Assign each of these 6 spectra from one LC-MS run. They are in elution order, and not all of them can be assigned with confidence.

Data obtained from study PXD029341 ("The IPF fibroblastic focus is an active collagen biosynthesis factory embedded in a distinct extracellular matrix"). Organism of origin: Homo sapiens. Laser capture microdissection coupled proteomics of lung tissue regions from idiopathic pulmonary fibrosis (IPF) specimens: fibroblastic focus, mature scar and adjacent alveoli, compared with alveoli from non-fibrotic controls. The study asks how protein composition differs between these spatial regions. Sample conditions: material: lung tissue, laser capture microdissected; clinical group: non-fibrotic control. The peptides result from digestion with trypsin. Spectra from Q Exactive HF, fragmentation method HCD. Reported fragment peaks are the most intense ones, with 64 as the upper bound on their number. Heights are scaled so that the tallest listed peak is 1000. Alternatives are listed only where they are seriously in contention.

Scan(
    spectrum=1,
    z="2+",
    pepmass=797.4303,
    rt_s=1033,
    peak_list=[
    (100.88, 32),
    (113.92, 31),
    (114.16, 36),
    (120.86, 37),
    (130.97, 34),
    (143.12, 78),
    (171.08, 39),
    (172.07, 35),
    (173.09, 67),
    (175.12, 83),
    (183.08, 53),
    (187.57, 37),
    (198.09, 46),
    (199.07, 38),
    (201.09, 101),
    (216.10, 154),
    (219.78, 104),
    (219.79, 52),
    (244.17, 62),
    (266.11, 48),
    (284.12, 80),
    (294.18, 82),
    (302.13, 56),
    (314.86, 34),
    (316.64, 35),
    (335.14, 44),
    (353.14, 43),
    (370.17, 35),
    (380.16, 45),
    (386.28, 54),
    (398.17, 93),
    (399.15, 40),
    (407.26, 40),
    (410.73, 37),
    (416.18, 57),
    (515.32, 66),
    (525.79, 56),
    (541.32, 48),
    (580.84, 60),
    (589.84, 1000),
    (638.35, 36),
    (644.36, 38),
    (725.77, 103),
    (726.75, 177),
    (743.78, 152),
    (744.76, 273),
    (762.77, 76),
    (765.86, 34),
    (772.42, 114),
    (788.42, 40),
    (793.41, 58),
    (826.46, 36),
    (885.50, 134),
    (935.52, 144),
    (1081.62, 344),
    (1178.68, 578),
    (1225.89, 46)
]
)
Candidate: EATNPPVIQEEK[Methyl]PK (85%)
Precursor mass error: +3.2 ppm
Share of listed intensity explained: 62%
Residues whose order the peaks leave open: E1-A2, P6-V7, P13-K14
What each peak is: 244.17 -> y2 | 386.28 -> y3 | 515.32 -> y4 | 644.36 -> y5 | 772.42 -> y6 | 885.50 -> y7 | 1081.62 -> y9 | 541.32 -> y9^2+ | 1178.68 -> y10 | 589.84 -> y10^2+ | 201.09 -> b2 | 302.13 -> b3 | 416.18 -> b4 | 580.84 -> y10-H2O^2+ | 638.35 -> y11-NH3^2+ | 183.08 -> b2-H2O | 284.12 -> b3-H2O | 398.17 -> b4-H2O | 399.15 -> b4-NH3 | 173.09 -> a2 | 788.42 -> precursor-H2O^2+ | 198.09 -> int. TN-H2O | 216.10 -> int. TN | 294.18 -> int. PPV | 407.26 -> int. PPVI

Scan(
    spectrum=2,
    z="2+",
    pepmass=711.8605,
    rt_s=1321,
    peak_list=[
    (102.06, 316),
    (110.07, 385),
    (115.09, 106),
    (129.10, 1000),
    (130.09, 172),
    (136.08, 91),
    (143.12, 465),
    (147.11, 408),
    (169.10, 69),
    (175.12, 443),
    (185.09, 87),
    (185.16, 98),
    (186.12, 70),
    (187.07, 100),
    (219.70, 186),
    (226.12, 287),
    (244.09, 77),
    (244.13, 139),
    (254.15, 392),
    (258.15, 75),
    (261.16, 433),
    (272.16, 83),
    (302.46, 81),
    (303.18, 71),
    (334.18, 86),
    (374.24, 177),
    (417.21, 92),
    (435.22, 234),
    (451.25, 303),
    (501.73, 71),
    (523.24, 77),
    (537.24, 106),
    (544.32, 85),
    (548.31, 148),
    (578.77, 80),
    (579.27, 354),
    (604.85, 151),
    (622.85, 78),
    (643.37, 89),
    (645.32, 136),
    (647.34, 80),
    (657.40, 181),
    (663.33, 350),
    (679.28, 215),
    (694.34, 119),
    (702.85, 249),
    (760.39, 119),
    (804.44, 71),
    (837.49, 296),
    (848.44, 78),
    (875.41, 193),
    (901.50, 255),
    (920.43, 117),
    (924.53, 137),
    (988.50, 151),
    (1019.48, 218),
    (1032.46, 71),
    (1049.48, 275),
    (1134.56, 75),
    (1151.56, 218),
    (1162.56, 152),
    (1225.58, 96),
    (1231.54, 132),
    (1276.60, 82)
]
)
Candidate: EK[Methyl]YIDQEELNK (90%)
Precursor mass error: +1.8 ppm
Share of listed intensity explained: 50%
Residues whose order the peaks leave open: Q6-E7
What each peak is: 147.11 -> y1 | 261.16 -> y2 | 374.24 -> y3 | 760.39 -> y6 | 875.41 -> y7 | 988.50 -> y8 | 1151.56 -> y9 | 647.34 -> y10^2+ | 272.16 -> b2 | 435.22 -> b3 | 548.31 -> b4 | 663.33 -> b5 | 920.43 -> b7 | 1049.48 -> b8 | 1162.56 -> b9 | 1276.60 -> b10 | 129.10 -> y1-H2O | 130.09 -> y1-NH3 | 244.13 -> y2-NH3 | 254.15 -> b2-H2O | 417.21 -> b3-H2O | 645.32 -> b5-H2O | 102.06 -> a1 | 1134.56 -> a9 | 702.85 -> precursor-H2O^2+ | 244.09 -> int. DQ | 136.08 -> Imm-Y

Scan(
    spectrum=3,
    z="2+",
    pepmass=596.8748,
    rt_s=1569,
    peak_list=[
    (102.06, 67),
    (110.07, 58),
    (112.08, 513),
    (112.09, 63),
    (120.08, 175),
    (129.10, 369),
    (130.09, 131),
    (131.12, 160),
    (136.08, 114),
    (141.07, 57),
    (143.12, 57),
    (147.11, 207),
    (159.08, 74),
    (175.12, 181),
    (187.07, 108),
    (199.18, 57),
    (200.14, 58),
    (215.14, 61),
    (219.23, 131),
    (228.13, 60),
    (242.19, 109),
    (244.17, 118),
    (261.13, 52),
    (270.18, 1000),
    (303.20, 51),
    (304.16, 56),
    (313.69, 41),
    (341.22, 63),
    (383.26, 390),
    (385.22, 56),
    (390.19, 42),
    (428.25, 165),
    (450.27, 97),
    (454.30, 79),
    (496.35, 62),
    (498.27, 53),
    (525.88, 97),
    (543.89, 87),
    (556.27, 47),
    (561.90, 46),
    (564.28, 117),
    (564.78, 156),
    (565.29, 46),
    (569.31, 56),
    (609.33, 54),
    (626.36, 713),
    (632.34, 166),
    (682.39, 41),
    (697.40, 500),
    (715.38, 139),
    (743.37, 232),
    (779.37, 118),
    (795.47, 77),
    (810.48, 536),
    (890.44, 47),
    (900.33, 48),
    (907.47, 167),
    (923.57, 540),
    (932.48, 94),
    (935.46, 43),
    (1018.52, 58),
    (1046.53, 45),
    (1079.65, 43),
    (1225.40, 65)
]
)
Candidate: IK[Formyl]IIAPPERK (85%); else [Formyl]-IKIIAPPERK (5%)
Precursor mass error: +0.9 ppm
Share of listed intensity explained: 52%
Residues whose order the peaks leave open: P6-R9
What each peak is (top candidate): 147.11 -> y1 | 626.36 -> y5 | 313.69 -> y5^2+ | 697.40 -> y6 | 810.48 -> y7 | 923.57 -> y8 | 1079.65 -> y9 | 270.18 -> b2 | 383.26 -> b3 | 496.35 -> b4 | 129.10 -> y1-H2O | 130.09 -> y1-NH3 | 609.33 -> y5-NH3 | 242.19 -> a2 | 454.30 -> int. K[Formyl]IIA | 102.06 -> Imm-E | 112.09 -> Imm-R-NH3

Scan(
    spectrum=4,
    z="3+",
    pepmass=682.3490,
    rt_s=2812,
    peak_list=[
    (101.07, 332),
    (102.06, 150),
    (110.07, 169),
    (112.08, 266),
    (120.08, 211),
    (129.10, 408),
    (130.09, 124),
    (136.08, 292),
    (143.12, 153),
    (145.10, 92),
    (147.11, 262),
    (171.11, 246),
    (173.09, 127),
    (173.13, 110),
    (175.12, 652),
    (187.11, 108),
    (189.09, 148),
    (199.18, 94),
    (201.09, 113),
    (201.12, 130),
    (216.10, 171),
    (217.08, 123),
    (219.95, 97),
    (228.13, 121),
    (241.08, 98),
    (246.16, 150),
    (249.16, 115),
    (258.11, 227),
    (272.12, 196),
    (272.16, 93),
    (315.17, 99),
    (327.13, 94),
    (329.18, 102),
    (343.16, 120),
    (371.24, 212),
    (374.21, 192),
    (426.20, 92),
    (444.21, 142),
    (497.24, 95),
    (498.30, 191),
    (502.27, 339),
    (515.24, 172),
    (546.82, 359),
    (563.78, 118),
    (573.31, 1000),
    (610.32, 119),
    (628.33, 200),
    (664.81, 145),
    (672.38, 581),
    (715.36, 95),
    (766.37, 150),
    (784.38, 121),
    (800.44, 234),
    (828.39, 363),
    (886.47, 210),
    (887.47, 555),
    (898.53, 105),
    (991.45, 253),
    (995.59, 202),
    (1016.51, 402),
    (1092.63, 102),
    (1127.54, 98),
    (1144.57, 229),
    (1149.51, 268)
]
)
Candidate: TAK[Formyl]DALSSVQESQVAQQAR (80%); else [Formyl]-TAKDALSSVQESQVAQQAR (10%)
What each peak is (top candidate): 175.12 -> y1 | 246.16 -> y2 | 374.21 -> y3 | 502.27 -> y4 | 573.31 -> y5 | 672.38 -> y6 | 800.44 -> y7 | 887.47 -> y8 | 1016.51 -> y9 | 1144.57 -> y10 | 173.09 -> b2 | 329.18 -> b3 | 444.21 -> b4 | 515.24 -> b5 | 628.33 -> b6 | 715.36 -> b7 | 1127.54 -> y10-NH3 | 563.78 -> y10-H2O^2+ | 426.20 -> b4-H2O | 497.24 -> b5-H2O | 610.32 -> b6-H2O | 784.38 -> b8-H2O | 145.10 -> a2 | 143.12 -> int. VA-CO | 171.11 -> int. VA | 173.13 -> int. LS-CO | 187.11 -> int. SV | 189.09 -> int. ES-CO | 201.12 -> int. LS | 216.10 -> int. SQ | 217.08 -> int. ES | 228.13 -> int. AK[Formyl] | 258.11 -> int. QE | 272.12 -> int. K[Formyl]D | 272.16 -> int. ALS | 315.17 -> int. SVQ | 343.16 -> int. AK[Formyl]D | 101.07 -> Imm-Q | 102.06 -> Imm-E

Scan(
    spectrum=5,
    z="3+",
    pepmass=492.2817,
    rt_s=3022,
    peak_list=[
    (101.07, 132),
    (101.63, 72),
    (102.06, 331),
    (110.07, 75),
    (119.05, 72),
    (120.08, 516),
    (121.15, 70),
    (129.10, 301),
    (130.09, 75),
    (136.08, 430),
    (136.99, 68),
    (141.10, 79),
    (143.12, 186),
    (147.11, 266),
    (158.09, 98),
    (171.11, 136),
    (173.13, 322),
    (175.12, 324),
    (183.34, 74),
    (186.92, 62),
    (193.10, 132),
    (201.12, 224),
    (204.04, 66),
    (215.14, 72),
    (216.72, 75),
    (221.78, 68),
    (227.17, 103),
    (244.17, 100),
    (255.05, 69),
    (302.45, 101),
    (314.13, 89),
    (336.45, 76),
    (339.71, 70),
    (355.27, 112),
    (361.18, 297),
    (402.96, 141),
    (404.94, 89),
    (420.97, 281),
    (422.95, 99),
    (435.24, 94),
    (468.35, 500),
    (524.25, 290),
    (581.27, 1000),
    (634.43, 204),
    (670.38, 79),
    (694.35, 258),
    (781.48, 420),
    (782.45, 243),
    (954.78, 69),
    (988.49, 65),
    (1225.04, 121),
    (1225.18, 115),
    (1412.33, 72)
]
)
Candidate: K[Methyl]LVIPSELGYGER (85%)
Precursor mass error: +2.8 ppm
Share of listed intensity explained: 49%
Residues whose order the peaks leave open: K1-V3, P5-E7, G11-E12
What each peak is: 175.12 -> y1 | 361.18 -> y3 | 524.25 -> y4 | 581.27 -> y5 | 694.35 -> y6 | 355.27 -> b3 | 468.35 -> b4 | 781.48 -> b7 | 158.09 -> y1-NH3 | 634.43 -> b6-H2O | 143.12 -> int. LG-CO | 171.11 -> int. LG | 314.13 -> int. PSE | 102.06 -> Imm-E | 136.08 -> Imm-Y

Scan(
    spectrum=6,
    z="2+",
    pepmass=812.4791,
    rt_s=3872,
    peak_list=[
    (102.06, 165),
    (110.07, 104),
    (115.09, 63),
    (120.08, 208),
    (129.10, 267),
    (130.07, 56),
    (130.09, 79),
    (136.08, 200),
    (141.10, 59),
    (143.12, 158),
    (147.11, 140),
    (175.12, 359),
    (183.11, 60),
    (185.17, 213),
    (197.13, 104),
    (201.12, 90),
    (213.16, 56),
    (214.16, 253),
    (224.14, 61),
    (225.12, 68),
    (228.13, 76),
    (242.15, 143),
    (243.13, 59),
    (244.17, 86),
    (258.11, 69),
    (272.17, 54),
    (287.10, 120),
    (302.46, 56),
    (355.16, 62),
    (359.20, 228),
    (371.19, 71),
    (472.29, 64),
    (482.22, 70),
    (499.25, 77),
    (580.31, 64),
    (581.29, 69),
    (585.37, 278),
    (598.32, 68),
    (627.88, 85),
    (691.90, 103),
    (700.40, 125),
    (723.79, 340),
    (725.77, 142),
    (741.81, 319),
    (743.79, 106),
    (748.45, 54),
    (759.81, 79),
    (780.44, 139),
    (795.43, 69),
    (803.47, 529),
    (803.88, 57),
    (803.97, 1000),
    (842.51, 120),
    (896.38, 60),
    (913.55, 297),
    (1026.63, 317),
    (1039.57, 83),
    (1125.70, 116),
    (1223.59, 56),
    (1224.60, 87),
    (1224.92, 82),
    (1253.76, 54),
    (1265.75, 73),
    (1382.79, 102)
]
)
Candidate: QLEQVIAK[Methyl]DLLPSR (90%)
Precursor mass error: +5.0 ppm
Share of listed intensity explained: 60%
Residues whose order the peaks leave open: P12-S13
What each peak is: 175.12 -> y1 | 359.20 -> y3 | 472.29 -> y4 | 585.37 -> y5 | 700.40 -> y6 | 842.51 -> y7 | 913.55 -> y8 | 1026.63 -> y9 | 1125.70 -> y10 | 1253.76 -> y11 | 1382.79 -> y12 | 691.90 -> y12^2+ | 748.45 -> y13^2+ | 242.15 -> b2 | 371.19 -> b3 | 499.25 -> b4 | 598.32 -> b5 | 1039.57 -> b9 | 1265.75 -> b11 | 224.14 -> b2-H2O | 225.12 -> b2-NH3 | 482.22 -> b4-NH3 | 580.31 -> b5-H2O | 581.29 -> b5-NH3 | 214.16 -> a2 | 803.47 -> precursor-H2O^2+ | 803.97 -> precursor-NH3^2+ | 185.17 -> int. VI-CO | 213.16 -> int. VI | 228.13 -> int. QV | 243.13 -> int. LE | 258.11 -> int. EQ | 102.06 -> Imm-E